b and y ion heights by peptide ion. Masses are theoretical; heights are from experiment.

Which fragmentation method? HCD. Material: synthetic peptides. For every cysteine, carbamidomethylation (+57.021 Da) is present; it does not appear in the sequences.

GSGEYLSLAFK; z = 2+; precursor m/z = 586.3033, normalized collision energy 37
-----
(145.061 47) = b2;
(147.113 52) = y1;
(202.082 13) = b3;
(294.181 100) = y2;
(331.125 15) = b4;
(365.218 75) = y3;
(421.245 2) = y7^2+;
(478.302 31) = y4;
(494.188 2) = b5;
(565.334 95) = y5;
(678.419 59) = y6;
(841.482 47) = y7;
(970.524 5) = y8;
(1027.546 11) = y9
-----

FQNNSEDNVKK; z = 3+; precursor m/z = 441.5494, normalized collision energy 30
-----
(147.113 59) = y1;
(244.663 12) = y4^2+;
(275.208 56) = y2;
(276.134 67) = b2;
(302.177 14) = y5^2+;
(374.276 24) = y3;
(390.177 11) = b3;
(410.214 29) = y7^2+;
(467.235 36) = y8^2+;
(488.319 43) = y4;
(504.220 18) = b4;
(524.257 64) = y9^2+;
(588.286 20) = y10^2+;
(591.252 11) = b5;
(603.346 100) = y5;
(732.389 54) = y6;
(819.421 83) = y7;
(933.464 16) = y8
-----

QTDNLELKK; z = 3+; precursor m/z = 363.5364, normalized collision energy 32
-----
(147.113 100) = y1;
(194.650 8) = y3^2+;
(230.114 4) = b2;
(275.208 74) = y2;
(315.713 8) = y5^2+;
(345.140 3) = b3;
(372.734 7) = y6^2+;
(388.292 56) = y3;
(430.248 8) = y7^2+;
(459.183 5) = b4;
(517.334 57) = y4;
(630.419 28) = y5;
(744.461 12) = y6;
(859.488 6) = y7
-----

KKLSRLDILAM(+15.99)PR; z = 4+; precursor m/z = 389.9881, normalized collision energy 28
-----
(129.102 18) = b2^2+;
(136.589 5) = y2^2+;
(175.119 19) = y1;
(210.107 3) = y3^2+;
(245.626 6) = y4^2+;
(272.172 76) = y2;
(281.180 7) = b7^3+;
(419.207 27) = y3;
(421.266 39) = b7^2+;
(476.950 19) = y12^3+;
(477.808 100) = b8^2+;
(490.244 53) = y4;
(534.350 51) = b9^2+;
(569.869 67) = b10^2+;
(603.328 3) = y5
-----

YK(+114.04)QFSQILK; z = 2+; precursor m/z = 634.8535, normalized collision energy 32
-----
(147.113 32) = y1;
(260.197 36) = y2;
(373.281 12) = y3;
(384.687 2) = b5^2+;
(406.208 23) = b2;
(448.717 3) = b6^2+;
(501.340 8) = y4;
(505.259 2) = b7^2+;
(534.267 20) = b3;
(553.322 30) = y8^2+;
(588.372 29) = y5;
(681.336 7) = b4;
(735.440 53) = y6;
(768.367 5) = b5;
(863.499 100) = y7;
(896.426 17) = b6;
(1009.510 14) = b7;
(1105.636 12) = y8;
(1122.594 4) = b8
-----

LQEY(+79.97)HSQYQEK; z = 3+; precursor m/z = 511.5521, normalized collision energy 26
-----
(147.113 6) = y1;
(242.150 19) = b2;
(276.155 3) = y2;
(371.193 2) = b3;
(376.144 4) = b5^2+;
(391.688 1) = y6^2+;
(404.214 2) = y3;
(460.217 4) = y7^2+;
(567.277 7) = y4;
(581.732 16) = y8^2+;
(629.250 2) = b9^2+;
(646.253 100) = y9^2+;
(693.772 3) = b10^2+;
(695.336 3) = y5;
(710.282 30) = y10^2+;
(782.368 9) = y6;
(919.427 2) = y7
-----

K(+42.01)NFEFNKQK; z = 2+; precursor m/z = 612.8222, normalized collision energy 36
-----
(147.113 21) = y1;
(275.171 24) = y2;
(285.156 100) = b2;
(403.266 26) = y3;
(432.224 39) = b3;
(517.309 31) = y4;
(561.267 13) = b4;
(664.378 38) = y5;
(793.420 30) = y6;
(940.489 47) = y7;
(950.473 4) = b7;
(1054.532 35) = y8
-----

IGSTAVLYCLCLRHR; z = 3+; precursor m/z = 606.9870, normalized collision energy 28
-----
(171.113 15) = b2;
(175.119 6) = y1;
(258.145 4) = b3;
(430.230 2) = b5;
(507.758 3) = y7^2+;
(589.289 22) = y8^2+;
(645.832 38) = y9^2+;
(695.366 42) = y10^2+;
(730.884 36) = y11^2+;
(781.408 20) = y12^2+;
(824.924 41) = y13^2+;
(853.435 100) = y14^2+
-----